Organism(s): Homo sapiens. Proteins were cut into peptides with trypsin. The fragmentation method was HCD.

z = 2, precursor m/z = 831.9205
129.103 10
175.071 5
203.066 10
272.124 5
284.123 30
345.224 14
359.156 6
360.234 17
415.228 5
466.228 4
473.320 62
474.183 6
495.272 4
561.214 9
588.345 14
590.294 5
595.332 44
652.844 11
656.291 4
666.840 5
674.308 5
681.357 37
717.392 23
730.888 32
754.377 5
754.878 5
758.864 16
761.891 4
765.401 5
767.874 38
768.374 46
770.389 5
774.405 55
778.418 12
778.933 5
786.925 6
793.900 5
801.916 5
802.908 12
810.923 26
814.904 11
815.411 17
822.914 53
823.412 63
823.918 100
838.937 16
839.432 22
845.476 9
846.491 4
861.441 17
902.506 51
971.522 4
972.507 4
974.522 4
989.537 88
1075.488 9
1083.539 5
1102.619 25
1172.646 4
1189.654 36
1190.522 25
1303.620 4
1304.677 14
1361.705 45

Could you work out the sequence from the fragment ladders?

The neutral mass calculated from the precursor m/z 831.9205 and charge 2+ is 1661.826 Da.

y ions in order from the C-terminus, measured from water plus a proton (19.018):
y 360.234: +341.216 = a gap of unknown composition
y 473.320: +113.086 = L/I
y 588.345: +115.025 = D
y 717.392: +129.047 = E
y 845.476: +128.084 = K
y 902.506: +57.030 = G
y 989.537: +87.031 = S
y 1102.619: +113.082 = L/I
y 1189.654: +87.035 = S
y 1304.677: +115.023 = D
y 1361.705: +57.028 = G
From: last y ion; to: whole peptide (MH+); difference: 301.13 = a gap of unknown composition

b series, N-terminal end first, starting from the mass of a proton (1.007):
b2 203.066: +202.059 = a gap that may be A + M, or D + S (this step gives no order)
b 359.156: +156.090 = a gap that may be R, or G + V (this step gives no order)
b 474.183: +115.027 = D
b 561.214: +87.031 = S
b 674.308: +113.094 = L/I
b 1075.488: +401.180 = a gap of unknown composition
b 1190.522: +115.034 = D

The complement of y 1361.705 lies 99.07 from b 203.066: V

The steps fix [202.059 Da]VGDSLSGKEDL[341.216 Da], where a mass stands for residues that they leave open. L = Leu or Ile.

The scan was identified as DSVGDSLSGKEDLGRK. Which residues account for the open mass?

DS accounts for the 202.059 gap (calc. 202.059).
GRK accounts for the 341.216 gap (calc. 341.218).
The peptide's calculated mass is 1661.822 Da.

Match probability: 99%
Fragment assignments: 823.92 (prec-17^2 13C); 989.54 (y9); 823.41 (prec-17^2); 473.32 (y4); 774.41 (y15^2); 822.91 (prec-18^2); 902.51 (y8); 1361.71 (y13); 595.33 (y11^2); 681.36 (y13^2); 1189.65 (y11); 730.89 (y14^2); 284.12 (b3-18); 1102.62 (y10); 1190.52 (b12); 717.39 (y6); 360.23 (y3); 758.86 (b15^2); 588.35 (y5); 1304.68 (y12); 652.84 (y12^2); 129.10 (y1-18); 203.07 (b2); 845.48 (y7); 561.21 (b6); 1075.49 (b11); 474.18 (b5); 359.16 (b4); 765.40 (y15-18^2); 674.31 (b7); 272.12 (internal VGD); 175.07 (a2); 656.29 (b7-18); 971.52 (y9-18); 495.27 (y9^2); 972.51 (y9-17)